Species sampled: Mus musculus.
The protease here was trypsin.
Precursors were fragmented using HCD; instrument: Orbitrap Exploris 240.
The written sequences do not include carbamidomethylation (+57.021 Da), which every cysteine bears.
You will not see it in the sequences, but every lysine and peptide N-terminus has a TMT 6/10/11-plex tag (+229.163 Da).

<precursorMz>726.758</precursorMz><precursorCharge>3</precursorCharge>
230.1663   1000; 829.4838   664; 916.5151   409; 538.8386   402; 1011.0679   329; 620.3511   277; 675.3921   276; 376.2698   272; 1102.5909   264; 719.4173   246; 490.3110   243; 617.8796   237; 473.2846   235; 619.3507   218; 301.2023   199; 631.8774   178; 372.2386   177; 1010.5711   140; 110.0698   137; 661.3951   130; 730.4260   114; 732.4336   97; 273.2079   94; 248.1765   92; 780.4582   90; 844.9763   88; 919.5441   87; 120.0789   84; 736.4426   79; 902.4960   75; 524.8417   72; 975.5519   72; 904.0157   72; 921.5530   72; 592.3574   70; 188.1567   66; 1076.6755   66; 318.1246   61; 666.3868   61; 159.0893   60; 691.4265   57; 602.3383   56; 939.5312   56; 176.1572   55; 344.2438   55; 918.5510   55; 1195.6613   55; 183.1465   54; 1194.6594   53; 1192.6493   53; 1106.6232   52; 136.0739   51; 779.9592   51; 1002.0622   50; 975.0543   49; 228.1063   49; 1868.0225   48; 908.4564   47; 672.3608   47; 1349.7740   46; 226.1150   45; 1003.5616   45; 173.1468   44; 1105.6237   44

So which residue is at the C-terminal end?
Lysine [K].

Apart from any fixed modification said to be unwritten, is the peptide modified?
No modification to report.

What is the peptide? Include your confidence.
AATFVKWSPLENK
Confidence in the match: 99%

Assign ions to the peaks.
230.1663 = whole tag; 829.4838 = y5; 916.5151 = y6; 538.8386 = b6 2+; 620.3511 = b4; 675.3921 = b8 2+; 376.2698 = y1; 1102.5909 = y7; 719.4173 = b5; 490.3110 = y2; 473.2846 = b3; 619.3507 = y3; 301.2023 = b1; 631.8774 = b7 2+; 372.2386 = b2; 730.4260 = y8 2+; 732.4336 = y4; 273.2079 = a1; 780.4582 = b10 2+; 844.9763 = b11 2+; 120.0789 = Imm-F; 904.0157 = y11 2+; 592.3574 = a4; 1076.6755 = b6; 666.3868 = b8-H2O 2+; 159.0893 = Imm-W; 691.4265 = a5; 602.3383 = b4-H2O; 939.5312 = y12 2+; 344.2438 = a2; 779.9592 = y9 2+; 1349.7740 = b8

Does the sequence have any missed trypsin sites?
No cut occurred after K6, so the count is 1.

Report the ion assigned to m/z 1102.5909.
m/z 1102.5909 corresponds to y7, i.e. the last 7 residues (WSPLENK), charge 1+.